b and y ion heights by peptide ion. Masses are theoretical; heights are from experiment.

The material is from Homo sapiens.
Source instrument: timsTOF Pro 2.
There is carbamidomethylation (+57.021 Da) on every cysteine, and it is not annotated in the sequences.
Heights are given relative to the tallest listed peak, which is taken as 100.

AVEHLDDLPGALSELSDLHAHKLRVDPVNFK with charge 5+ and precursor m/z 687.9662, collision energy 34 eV
294.181 38 y2+
437.214 67 b4+
507.293 36 y4+
524.259 78 b10++
550.298 36 b5+
559.777 78 b11++
604.345 70 y5+
608.364 62 y10++
659.836 87 b13++
665.325 39 b6+
676.893 46 y11++
712.412 76 y12++
780.352 100 b7+
780.942 79 y13++
893.436 47 b8+
894.997 64 y15++
938.513 32 y16++
995.055 61 y17++
1047.510 29 b10+
1087.626 36 y9+
1103.092 42 y19++
1118.548 37 b11+

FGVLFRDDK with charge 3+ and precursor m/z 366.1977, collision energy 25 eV
262.140 47 y2+
377.167 30 y3+
397.214 12 y6++
417.250 30 b4+
446.748 25 y7++
475.259 52 y8++
533.268 22 y4+
680.336 75 y5+
793.420 100 y6+
892.489 38 y7+

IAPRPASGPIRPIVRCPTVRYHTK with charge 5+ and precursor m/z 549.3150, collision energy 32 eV
248.160 100 y2+
385.219 41 y3+
402.230 93 y6++
501.280 67 y8++
548.283 83 y4+
558.835 62 b11++
606.372 7 b6+
659.346 43 y10++
704.384 38 y5+
713.438 46 b14++
765.422 80 y12++
803.452 19 y6+
813.948 87 y13++
847.478 23 b9+
871.504 54 b16++
960.562 47 b10+
970.554 42 b18++
1001.553 44 y8+
1161.583 30 y9+

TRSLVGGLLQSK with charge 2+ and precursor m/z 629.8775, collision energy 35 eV
234.145 81 y2+
362.203 55 y3+
475.287 24 y4+
557.341 59 b5+
588.372 36 y5+
614.362 48 b6+
645.393 51 y6+
671.383 100 b7+
702.414 53 y7+
784.468 43 b8+
897.552 38 b9+
914.567 59 y9+
1025.610 56 b10+

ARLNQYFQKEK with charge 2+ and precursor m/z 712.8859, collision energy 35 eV
404.250 91 y3+
455.272 71 b4+
532.309 57 y4+
583.331 44 b5+
679.377 95 y5+
746.394 100 b6+
893.463 84 b7+
970.499 46 y7+
1021.521 42 b8+
1084.542 11 y8+
1149.616 51 b9+
1278.659 29 b10+

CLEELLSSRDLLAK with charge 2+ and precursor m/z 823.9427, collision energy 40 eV
218.150 76 y2+
274.122 100 b2+
403.165 93 b3+
444.318 81 y4+
532.207 74 b4+
645.291 60 b5+
758.375 72 b6+
802.478 89 y7+
889.510 88 y8+
932.439 79 b8+
1002.594 50 y9+
1088.541 79 b9+
1115.678 64 y10+
1203.567 62 b10+
1244.721 36 y11+
1316.651 81 b11+
1373.763 33 y12+
1429.736 41 b12+
1500.773 31 b13+

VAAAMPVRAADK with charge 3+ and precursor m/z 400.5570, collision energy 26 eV
242.150 44 b3+
378.722 50 y7++
444.242 55 y8++
479.761 31 y9++
515.279 16 y10++
550.798 50 y11++
560.315 42 y5+
659.383 34 y6+
756.436 100 y7+
887.477 10 y8+
958.514 33 y9+
1029.551 20 y10+